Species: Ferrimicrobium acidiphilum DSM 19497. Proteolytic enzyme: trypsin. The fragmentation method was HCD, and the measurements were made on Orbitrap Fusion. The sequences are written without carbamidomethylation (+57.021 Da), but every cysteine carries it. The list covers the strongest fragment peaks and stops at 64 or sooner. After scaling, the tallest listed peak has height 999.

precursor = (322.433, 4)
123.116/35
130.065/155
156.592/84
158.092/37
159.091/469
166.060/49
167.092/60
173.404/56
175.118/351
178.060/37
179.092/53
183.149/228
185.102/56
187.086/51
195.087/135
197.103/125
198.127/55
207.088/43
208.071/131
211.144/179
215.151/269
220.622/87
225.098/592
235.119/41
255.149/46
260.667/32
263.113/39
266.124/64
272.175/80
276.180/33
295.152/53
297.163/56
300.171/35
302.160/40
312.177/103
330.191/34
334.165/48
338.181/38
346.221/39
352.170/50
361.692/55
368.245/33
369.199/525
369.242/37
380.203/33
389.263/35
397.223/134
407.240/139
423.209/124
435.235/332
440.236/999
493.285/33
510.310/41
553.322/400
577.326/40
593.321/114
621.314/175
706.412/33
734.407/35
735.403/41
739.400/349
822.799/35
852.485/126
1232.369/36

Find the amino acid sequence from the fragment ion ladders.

Taking the precursor at m/z 322.433 with its charge of 4+, we get a neutral mass of 1285.703 Da.

From the C-terminus, the y series, with water plus one proton (19.018) as its origin:
y1 175.118: +156.100 = R
y2 312.177: +137.059 = H
y3 369.199: +57.022 = G
y4 440.236: +71.037 = A
y5 553.322: +113.086 = L/I
y6 739.400: +186.078 = W
y7 852.485: +113.085 = L/I
From the last y ion up to MH+: 434.23 = an open gap

b fragments, read from the N-terminus, starting with one proton (1.007):
b? 338.181: +337.174 = an open gap
b? 435.235: +97.054 = P

Putting the steps together: (337.174 Da)PLWLAGHR. This is not a full sequence. Each L may be isoleucine.

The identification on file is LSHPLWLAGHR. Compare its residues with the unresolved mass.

337.174 = LSH (calculated 337.175)
The whole peptide comes to 1285.704 Da, against 1285.703 measured.

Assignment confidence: almost certain, 99%
Fragment annotation: y4 at 440.236 | int SH at 225.098 | y3 at 369.199 | Imm-W at 159.091 | y5 at 553.322 | y1 at 175.118 | y6 at 739.400 | b4 at 435.235 | int PL-CO at 183.149 | int PL at 211.144 | a4 at 407.240 | int GH at 195.087 | int PLW at 397.223 | y7 at 852.485 | int SH-CO at 197.103 | y4-NH3 at 423.209 | y2 at 312.177 | y4++ at 220.622 | y2++ at 156.592 | int LW-CO at 272.175 | int AGH at 266.124 | int GH-CO at 167.092 | y3++ at 185.102 | y6-NH3++ at 361.692 | y2-NH3 at 295.152 | y3-NH3 at 352.170 | int SH-H2O at 207.088 | int HP at 235.119 | int PLWL at 510.310 | b3 at 338.181 | y1-NH3 at 158.092 | int LW at 300.171